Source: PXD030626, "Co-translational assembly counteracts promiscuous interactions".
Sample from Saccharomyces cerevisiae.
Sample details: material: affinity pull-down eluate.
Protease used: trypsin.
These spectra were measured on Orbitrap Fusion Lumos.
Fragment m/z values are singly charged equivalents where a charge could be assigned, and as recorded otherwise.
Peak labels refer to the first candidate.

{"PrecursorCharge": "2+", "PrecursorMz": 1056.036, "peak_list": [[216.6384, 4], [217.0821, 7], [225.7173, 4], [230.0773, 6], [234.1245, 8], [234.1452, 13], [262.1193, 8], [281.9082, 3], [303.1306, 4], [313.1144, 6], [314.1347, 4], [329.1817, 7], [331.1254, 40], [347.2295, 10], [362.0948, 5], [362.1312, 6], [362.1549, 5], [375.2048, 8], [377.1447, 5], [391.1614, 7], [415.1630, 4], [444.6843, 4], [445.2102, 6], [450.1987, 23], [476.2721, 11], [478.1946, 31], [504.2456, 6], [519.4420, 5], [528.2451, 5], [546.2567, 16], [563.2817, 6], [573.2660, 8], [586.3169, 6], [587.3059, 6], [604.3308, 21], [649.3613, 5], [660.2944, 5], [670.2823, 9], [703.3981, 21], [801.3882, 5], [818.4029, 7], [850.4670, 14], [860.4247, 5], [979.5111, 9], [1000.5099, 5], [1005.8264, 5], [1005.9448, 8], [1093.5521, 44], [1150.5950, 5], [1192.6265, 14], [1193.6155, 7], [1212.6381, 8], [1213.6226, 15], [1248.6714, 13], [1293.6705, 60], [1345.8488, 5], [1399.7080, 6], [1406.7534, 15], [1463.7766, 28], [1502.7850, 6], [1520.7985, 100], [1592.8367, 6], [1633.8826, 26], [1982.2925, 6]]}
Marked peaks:
- y2+, 234.1452
- y3+, 347.2295
- y4+, 476.2721
- y5+, 604.3308
- y6+, 703.3981
- y7+, 850.4670
- y8+, 979.5111
- y9+, 1093.5521
- y10+, 1192.6265
- y11+, 1293.6705
- y12+, 1406.7534
- y13+, 1463.7766
- y14+, 1520.7985
- y15+, 1633.8826
- b2+, 217.0821
- b3+, 331.1254
- b4+, 478.1946
- b8+, 818.4029
- y5-H2O+, 586.3169
- y5-NH3+, 587.3059
- y14-H2O+, 1502.7850
- b3-H2O+, 313.1144
- b5-H2O+, 573.2660
- b10-H2O+, 1000.5099
- a3+, 303.1306
- a4+, 450.1987
- internal-DN, 230.0773
- internal-NF-CO, 234.1245
- internal-NF, 262.1193
- internal-GGLT, 329.1817
- internal-NFL, 375.2048
- internal-DNF, 377.1447
- internal-NEF, 391.1614
- internal-EFVQ, 504.2456
Suggested sequence: TDNFLGGLTVNEFVQELSK
How sure: 99%
Modified residues: none | Bond coverage: 16 of 18 | Source protein: Exocyst complex component SEC10 (SEC10, Q06245) | Stretches of unproven order: T1-D2, S18-K19